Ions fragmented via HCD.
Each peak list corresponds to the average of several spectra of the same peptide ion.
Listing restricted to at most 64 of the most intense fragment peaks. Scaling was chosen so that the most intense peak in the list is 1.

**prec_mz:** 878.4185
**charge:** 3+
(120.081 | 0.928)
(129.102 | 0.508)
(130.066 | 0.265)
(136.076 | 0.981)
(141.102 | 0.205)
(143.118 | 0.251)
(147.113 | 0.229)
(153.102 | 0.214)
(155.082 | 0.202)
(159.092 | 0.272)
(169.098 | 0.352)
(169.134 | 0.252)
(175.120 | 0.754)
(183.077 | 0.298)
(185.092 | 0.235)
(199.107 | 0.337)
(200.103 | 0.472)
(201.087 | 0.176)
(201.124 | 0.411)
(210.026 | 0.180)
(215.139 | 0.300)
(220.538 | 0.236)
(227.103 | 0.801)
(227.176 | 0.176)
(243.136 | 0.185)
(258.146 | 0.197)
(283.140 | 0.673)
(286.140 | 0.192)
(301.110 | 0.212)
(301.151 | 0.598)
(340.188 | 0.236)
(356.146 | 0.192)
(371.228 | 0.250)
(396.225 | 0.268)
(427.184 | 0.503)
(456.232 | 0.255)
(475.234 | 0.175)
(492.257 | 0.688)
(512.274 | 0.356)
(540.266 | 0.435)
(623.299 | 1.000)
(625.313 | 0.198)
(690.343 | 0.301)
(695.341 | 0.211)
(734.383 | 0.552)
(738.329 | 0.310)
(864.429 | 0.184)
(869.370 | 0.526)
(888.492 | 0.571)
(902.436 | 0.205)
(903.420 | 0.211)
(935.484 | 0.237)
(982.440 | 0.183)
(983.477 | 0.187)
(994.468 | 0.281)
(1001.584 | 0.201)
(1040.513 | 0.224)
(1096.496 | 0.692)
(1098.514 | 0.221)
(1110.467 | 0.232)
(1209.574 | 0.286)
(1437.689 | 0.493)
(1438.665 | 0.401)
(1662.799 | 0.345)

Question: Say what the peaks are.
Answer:
y1	175.12
y4	492.26
y5	623.30
y6	738.33
y7	869.37
y8	982.44
y9	1096.50
y10	1209.57
y12	1437.69
y14	1662.80
b2	200.10
b3	301.15
y4-NH3	475.23
b2-NH3	183.08
b3-H2O	283.14
int. PMLN	456.23
imm. Y	136.08

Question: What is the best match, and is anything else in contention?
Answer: AQTL(diox)PEDALPQPMLNLMDMPGYR - 99%

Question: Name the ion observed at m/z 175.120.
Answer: What appears at m/z 175.120 is y1, namely the last residue (R), charge 1+.

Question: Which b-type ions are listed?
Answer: b2 and b3.

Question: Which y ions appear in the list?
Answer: y1, y4, y5, y6, y7, y8, y9, y10, y12 and y14.

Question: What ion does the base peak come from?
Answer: At m/z 623.299 the ion is y5, which denotes the last 5 residues (MPGYR), charge 1+.